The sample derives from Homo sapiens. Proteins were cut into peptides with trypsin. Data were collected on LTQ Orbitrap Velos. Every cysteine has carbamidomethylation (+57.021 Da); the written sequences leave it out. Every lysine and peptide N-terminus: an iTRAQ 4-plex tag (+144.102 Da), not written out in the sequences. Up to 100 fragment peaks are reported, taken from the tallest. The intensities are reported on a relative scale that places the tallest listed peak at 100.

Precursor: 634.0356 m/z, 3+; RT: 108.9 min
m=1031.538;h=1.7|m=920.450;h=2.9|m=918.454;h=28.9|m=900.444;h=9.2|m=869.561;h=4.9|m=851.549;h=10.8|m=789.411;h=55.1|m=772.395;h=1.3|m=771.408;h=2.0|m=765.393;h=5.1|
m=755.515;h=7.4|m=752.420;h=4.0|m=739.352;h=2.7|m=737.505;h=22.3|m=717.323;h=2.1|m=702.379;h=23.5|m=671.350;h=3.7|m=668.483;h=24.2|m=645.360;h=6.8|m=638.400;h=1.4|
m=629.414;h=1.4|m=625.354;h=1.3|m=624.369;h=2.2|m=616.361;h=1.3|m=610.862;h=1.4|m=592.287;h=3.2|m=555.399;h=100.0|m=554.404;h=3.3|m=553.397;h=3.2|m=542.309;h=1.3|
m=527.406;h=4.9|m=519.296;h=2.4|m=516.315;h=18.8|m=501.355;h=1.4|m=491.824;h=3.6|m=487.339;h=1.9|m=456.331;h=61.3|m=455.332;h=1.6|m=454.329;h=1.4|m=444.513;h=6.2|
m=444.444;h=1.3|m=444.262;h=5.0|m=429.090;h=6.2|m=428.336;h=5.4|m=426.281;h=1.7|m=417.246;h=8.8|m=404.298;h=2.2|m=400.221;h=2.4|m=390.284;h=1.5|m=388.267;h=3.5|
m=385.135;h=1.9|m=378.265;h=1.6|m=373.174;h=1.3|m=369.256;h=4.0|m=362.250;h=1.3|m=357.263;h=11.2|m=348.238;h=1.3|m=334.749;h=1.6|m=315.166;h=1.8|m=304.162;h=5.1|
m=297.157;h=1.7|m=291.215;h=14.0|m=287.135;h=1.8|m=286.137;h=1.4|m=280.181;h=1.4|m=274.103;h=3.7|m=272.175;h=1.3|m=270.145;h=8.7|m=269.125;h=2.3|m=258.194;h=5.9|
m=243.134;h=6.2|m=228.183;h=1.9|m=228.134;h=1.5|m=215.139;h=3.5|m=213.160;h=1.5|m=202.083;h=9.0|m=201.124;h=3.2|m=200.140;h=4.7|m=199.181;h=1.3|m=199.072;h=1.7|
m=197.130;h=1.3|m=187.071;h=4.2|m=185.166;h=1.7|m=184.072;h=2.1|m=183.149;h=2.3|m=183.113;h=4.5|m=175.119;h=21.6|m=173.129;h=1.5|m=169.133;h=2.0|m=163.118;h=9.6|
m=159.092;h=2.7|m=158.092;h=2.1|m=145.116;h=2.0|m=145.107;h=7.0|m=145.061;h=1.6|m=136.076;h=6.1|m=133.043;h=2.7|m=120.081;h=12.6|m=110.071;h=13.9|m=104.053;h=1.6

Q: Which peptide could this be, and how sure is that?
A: LVVVISNIESGEVLER [high]

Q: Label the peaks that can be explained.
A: {"int(SG)": 145.06, "y1-NH3": 158.09, "int(IS-CO)": 173.13, "y1": 175.12, "int(IS-H2O)": 183.11, "int(SN-H2O)": 184.07, "int(VI-CO)": 185.17, "int(GE)": 187.07, "int(NI-CO)": 200.14, "int(IS)": 201.12, "int(SN)": 202.08, "int(VI)": 213.16, "int(IE-CO)": 215.14, "int(NI)": 228.13, "int(IE)": 243.13, "b1": 258.19, "int(ESG)": 274.10, "y2-NH3": 287.14, "int(ISN-H2O)": 297.16, "y2": 304.16, "int(ISN)": 315.17, "b2": 357.26, "int(SGEV)": 373.17, "y3-NH3": 400.22, "y3": 417.25, "a3": 428.34, "b3": 456.33, "y4": 516.32, "a4": 527.41, "b4": 555.40, "y5": 645.36, "b5": 668.48, "y6": 702.38, "b6-H2O": 737.51, "b6": 755.52, "y7-H2O": 771.41, "y7": 789.41, "b7-H2O": 851.55, "b7": 869.56, "y8-H2O": 900.44, "y8": 918.45, "y9": 1031.54}

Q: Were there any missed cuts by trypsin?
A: No missed cleavages.

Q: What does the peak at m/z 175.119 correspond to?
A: It is y1 at m/z 175.119: the last residue (R), charge 1+.

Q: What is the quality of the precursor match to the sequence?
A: The calculated m/z comes out at 634.0339, for an error of +2.7 ppm.

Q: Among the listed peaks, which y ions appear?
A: y1, y2, y3, y4, y5, y6, y7, y8 and y9.